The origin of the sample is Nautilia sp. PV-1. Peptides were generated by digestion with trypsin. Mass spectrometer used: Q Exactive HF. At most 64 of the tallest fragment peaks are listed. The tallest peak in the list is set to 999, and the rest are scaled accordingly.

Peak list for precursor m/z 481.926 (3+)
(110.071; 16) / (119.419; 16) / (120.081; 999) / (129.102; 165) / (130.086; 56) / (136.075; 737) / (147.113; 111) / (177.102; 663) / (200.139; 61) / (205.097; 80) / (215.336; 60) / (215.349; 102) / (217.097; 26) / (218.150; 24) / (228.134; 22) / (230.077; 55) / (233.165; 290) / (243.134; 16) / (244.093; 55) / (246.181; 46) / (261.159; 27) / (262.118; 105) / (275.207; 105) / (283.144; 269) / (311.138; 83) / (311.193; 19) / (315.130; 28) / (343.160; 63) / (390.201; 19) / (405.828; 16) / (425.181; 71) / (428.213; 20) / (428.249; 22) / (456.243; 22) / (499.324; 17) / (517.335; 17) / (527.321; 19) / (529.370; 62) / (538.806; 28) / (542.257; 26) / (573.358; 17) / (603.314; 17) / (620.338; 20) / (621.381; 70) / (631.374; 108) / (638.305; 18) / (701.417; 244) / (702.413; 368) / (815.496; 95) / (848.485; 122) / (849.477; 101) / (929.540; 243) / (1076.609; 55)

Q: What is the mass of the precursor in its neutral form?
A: From (m/z − 1.00728) × 3 we get 1442.756 Da.

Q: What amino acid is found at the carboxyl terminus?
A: Lysine (K)

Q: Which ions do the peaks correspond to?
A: y1 at 147.11, y2 at 275.21, y4 at 517.34, y5 at 631.37, y6 at 702.41, y7 at 815.50, y8 at 929.54, y9 at 1076.61, y9++ at 538.81, y10++ at 620.34, b2 at 205.10, y1-H2O at 129.10, y1-NH3 at 130.09, y4-H2O at 499.32, a2 at 177.10, NL-CO internal at 200.14, NL internal at 228.13, EI internal at 243.13, NE internal at 244.09, FN internal at 262.12, FY-CO internal at 283.14, FY internal at 311.14, ANE internal at 315.13, YFN internal at 425.18, LANE internal at 428.21, F immonium at 120.08, Y immonium at 136.08

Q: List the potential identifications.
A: GFYFNLANEIKK (prob. 99%)

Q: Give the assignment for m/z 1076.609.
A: For m/z 1076.609, the assignment is y9: the last 9 residues (FNLANEIKK), charge 1+.

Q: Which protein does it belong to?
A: Aminotransferase (NAMH_1684, B9L6S6, Nautilia profundicola), residues 210 to 221.